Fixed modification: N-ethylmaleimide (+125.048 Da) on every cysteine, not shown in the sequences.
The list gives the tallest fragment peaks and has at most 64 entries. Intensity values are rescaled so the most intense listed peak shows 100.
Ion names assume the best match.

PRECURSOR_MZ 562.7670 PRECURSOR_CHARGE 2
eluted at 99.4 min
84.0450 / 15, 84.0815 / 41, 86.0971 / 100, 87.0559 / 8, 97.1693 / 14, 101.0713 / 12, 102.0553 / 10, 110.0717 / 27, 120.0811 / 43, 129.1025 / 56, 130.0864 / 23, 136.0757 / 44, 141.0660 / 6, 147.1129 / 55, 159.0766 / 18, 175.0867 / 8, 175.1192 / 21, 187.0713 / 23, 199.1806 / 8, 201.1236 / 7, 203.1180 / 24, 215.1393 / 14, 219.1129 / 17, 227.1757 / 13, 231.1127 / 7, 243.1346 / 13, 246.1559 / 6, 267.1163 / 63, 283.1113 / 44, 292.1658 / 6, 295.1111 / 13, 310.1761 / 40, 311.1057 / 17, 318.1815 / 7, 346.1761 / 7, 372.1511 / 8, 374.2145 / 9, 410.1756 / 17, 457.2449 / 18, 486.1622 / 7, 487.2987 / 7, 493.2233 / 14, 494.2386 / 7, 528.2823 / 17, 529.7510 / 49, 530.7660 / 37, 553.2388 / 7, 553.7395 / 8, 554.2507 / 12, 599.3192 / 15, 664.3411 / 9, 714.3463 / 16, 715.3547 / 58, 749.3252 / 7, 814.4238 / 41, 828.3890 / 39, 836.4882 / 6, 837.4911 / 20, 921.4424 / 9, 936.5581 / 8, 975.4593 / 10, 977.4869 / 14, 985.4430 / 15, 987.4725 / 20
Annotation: 175.1192 -> y1 +R, 246.1559 -> y2 +A, 374.2145 -> y3 +Q, 487.2987 -> y4 +L, 715.3547 -> y5 +C, 814.4238 -> y6 +V, 977.4869 -> y7 +Y, 311.1057 -> b2 +M(ox)Y, 410.1756 -> b3 +V, 346.1761 -> b3-CH4SO, 283.1113 -> a2, 530.7660 -> p-CH4SO^2, 554.2507 -> p-NH3^2, 84.0450 -> Imm-Q-NH3, 86.0971 -> Imm-L/I, 101.0713 -> Imm-Q, 136.0757 -> Imm-Y
Proposed sequence: M(ox)YVCLQAR
Est. probability: 99%
Modified residues: oxidation on M1 | Explained intensity: 35% | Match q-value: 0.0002 | Protein: RE02581p (Nrd1, Q5U158) | Position in protein: 302-309 | Measured neutral mass: 1123.519 Da
Probably co-isolated: M(ox)FNDAAFYK (2+, m/z 561.75): 147.1129 -> y1, 295.1111 -> b2, 310.1761 -> y2, 457.2449 -> y3, 528.2823 -> y4, 599.3192 -> y5, 714.3463 -> y6, 828.3890 -> y7, 975.4593 -> y8

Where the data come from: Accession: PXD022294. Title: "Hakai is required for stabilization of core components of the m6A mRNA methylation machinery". The sample was obtained from Drosophila melanogaster. The sample: strain: S2R+; material: cells; genotype: control knockdown (lacZ dsRNA). Peptides were produced with trypsin as the protease. How were the spectra acquired? On Q Exactive Plus, using HCD.